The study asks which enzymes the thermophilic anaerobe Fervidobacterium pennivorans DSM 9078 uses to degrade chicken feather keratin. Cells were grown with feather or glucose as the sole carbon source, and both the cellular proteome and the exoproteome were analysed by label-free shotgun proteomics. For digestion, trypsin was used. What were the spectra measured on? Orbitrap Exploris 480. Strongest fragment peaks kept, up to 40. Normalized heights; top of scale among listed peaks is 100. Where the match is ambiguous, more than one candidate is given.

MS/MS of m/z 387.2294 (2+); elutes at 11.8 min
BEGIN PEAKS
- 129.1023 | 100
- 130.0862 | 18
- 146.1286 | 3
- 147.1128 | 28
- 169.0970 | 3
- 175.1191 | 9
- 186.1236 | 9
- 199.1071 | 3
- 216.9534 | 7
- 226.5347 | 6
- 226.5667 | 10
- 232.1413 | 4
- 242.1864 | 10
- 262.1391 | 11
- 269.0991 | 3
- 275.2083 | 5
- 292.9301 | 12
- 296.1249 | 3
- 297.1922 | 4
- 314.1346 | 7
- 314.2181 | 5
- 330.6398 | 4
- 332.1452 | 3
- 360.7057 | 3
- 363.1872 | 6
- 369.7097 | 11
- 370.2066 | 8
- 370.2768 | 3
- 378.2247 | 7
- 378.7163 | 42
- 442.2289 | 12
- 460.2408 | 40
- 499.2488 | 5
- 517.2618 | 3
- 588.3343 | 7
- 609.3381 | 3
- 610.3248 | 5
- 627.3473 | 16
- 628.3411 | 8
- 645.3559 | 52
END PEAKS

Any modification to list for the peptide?
Modifications to report: none.

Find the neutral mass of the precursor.
From (m/z − 1.00728) × 2 we get 772.444 Da.

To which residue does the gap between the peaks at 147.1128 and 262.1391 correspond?
The peaks are 115.0263 apart, matching aspartate (D) with residue mass 115.0269.

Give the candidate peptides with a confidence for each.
{"KGKPTDK": "99%"}

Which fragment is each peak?
y1-H2O 129.1023
y1-NH3 130.0862
y1 147.1128
b2-NH3 169.0970
b2 186.1236
int. PT 199.1071
y2 262.1391
int. PTD-H2O 296.1249
b3-NH3 297.1922
int. PTD 314.1346
b3 314.2181
y3 363.1872
precursor-H2O 2+ 378.2247
precursor-NH3 2+ 378.7163
y4-H2O 442.2289
y4 460.2408
y5 588.3343
b6-H2O 609.3381
b6-NH3 610.3248
b6 627.3473
y6 645.3559